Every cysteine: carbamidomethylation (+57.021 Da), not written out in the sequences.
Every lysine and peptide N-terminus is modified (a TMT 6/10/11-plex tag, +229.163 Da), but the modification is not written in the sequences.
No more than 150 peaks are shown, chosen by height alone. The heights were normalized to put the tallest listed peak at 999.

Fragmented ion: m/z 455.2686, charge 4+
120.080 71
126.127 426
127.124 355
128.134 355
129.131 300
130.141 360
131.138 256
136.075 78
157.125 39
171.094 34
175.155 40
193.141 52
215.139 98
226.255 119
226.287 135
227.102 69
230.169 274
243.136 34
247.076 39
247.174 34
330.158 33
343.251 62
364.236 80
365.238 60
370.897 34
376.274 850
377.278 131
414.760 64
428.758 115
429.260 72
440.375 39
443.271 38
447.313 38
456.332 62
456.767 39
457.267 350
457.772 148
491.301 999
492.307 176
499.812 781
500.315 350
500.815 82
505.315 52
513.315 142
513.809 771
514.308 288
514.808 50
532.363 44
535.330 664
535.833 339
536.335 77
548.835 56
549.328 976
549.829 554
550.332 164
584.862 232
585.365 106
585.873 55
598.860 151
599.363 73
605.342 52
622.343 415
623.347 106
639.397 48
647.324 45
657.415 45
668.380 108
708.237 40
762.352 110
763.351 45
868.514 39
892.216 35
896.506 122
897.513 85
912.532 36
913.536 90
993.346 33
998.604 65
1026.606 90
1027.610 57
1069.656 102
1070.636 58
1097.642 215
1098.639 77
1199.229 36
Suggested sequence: LIRDEGLAVMDK (0.99)
Elemental formula: C74[13C]8H142N18[15N]2O23S
Monoisotopic mass: 1817.0487 Da
Mass error: -1.8 ppm
Backbone bonds with an ion: 9 of 11
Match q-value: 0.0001
Protein match: Aspartyl/asparaginyl beta-hydroxylase (ASPH, Q12797)
Position in protein: 596-607
Precursor neutral mass: 1817.045 Da
Order taken from the database: I2-D4
Peak labels:
491.301 → y2
549.328 → b8^2+
376.274 → y1
513.809 → b7^2+
549.829 → b8^2+ M+1
126.127 → reporter ion
622.343 → y3
130.141 → reporter ion
127.124 → reporter ion
128.134 → reporter ion
457.267 → b6^2+
129.131 → reporter ion
514.308 → b7^2+ M+1
230.169 → intact tag
131.138 → reporter ion
1097.642 → b8
492.307 → y2 M+1
550.332 → b8^2+ M+2
598.860 → b9^2+
457.772 → b6^2+ M+1
377.278 → y1 M+1
896.506 → b6-17
428.758 → b5^2+
623.347 → y3 M+1
1069.656 → a8
1026.606 → b7
913.536 → b6
897.513 → b6-17 M+1
364.236 → b4^2+
1098.639 → b8 M+1
599.363 → b9^2+ M+1
429.260 → b5^2+ M+1
343.251 → b1
1027.610 → b7 M+1
514.808 → b7^2+ M+2
247.076 → internal MD

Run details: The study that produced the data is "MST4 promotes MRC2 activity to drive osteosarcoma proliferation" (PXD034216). In terms of species, the sample is from Homo sapiens. Sample details: strain: SaOS-2; material: osteosarcoma cells; tmt mix: MST4 overexpression and empty vector control, three replicates each. Proteins were digested with trypsin. Spectra from Orbitrap Fusion, fragmentation method HCD.